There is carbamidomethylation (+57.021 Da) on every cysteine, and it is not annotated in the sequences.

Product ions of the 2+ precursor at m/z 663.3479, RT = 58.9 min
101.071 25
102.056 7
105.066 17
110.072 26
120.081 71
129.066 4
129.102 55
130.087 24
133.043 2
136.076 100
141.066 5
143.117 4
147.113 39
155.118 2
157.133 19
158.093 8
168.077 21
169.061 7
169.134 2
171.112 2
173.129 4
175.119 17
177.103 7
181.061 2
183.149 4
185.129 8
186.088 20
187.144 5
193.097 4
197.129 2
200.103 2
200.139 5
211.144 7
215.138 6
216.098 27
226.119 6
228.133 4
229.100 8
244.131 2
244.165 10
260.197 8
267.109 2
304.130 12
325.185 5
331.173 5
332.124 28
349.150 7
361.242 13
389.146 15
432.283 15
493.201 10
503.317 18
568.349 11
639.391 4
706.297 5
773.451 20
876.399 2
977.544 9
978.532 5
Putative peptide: QGYGFGNVAATLK
Est. probability: 99%
Modifications: none; Formula: C60H92N16O18; Calculated monoisotopic mass: 1324.6776 Da; Intensity explained: 68%; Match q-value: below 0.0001; Measured neutral mass: 1324.681 Da; Order taken from the database: Q1-G2, G4-F5, G6-V8
Explained peaks: a1 101.071, immonium F 120.081, y1-H2O 129.102, y1-NH3 130.087, immonium Y 136.076, VA-CO internal 143.117, y1 147.113, a2 158.093, b2-H2O 168.077, b2-NH3 169.061, VA internal 171.112, b2 186.088, TL-CO internal 187.144, TL-H2O internal 197.129, TL internal 215.138, AAT-H2O internal 226.119, AAT internal 244.131, y2 260.197, b3-NH3 332.124, b3 349.150, y3 361.242, b4-NH3 389.146, y4 432.283, y5 503.317, b7-H2O 706.297, y8 773.451, b9-H2O 876.399, y10 977.544

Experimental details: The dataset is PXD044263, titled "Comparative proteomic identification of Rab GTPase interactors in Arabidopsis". Taxon: Arabidopsis thaliana. Experimental condition: strain: Col-0; material: roots; treatment: naphthyl acetic acid; dose: 5 µM; time: 3 days after treatment (17 days growth); medium: 0.3x Murashige and Skoog, 1% sucrose, liquid; extract: anti-GFP co-immunoprecipitation of crosslinked microsomes. Protease: trypsin. The peptides were measured on Q Exactive.